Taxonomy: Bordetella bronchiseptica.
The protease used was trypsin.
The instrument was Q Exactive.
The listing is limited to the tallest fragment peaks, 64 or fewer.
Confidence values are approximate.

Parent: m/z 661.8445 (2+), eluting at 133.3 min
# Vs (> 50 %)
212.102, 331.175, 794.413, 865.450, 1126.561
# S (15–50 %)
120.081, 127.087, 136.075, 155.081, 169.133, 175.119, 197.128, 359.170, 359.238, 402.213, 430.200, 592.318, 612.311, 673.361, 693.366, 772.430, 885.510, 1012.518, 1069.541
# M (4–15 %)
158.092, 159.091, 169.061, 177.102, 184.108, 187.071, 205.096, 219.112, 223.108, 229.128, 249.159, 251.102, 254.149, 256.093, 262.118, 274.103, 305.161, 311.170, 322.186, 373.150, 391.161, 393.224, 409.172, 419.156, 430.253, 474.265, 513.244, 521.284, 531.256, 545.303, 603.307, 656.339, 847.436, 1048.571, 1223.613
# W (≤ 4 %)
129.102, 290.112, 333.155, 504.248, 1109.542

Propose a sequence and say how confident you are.
VPGGFATTAQAFR
ID confidence: confident

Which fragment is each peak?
{"y1": 175.119, "y2": 322.186, "y3": 393.224, "y4": 521.284, "y5": 592.318, "y6": 693.366, "y7": 794.413, "y8": 865.450, "y9": 1012.518, "y10": 1069.541, "y11": 1126.561, "y12": 1223.613, "y12 2+": 612.311, "b2": 197.128, "b3": 254.149, "b4": 311.170, "y1-NH3": 158.092, "y2-NH3": 305.161, "y8-H2O": 847.436, "y11-NH3": 1109.542, "y12-H2O 2+": 603.307, "a2": 169.133, "internal PG-CO": 127.087, "internal PG": 155.081, "internal GF-CO": 177.102, "internal GF": 205.096, "internal PGG": 212.102, "internal FA": 219.112, "internal GGF": 262.118, "internal GGFA": 333.155, "internal PGGF": 359.170, "internal PGGFAT": 531.256, "F immonium": 120.081}
Probable second peptide in the scan: EGSYLVQADLAR (2+, m/z 661.34): b2 187.071, b3 274.103, y3 359.238, y4 474.265, y5 545.303, y6 673.361, y7 772.430, y8 885.510, y9 1048.571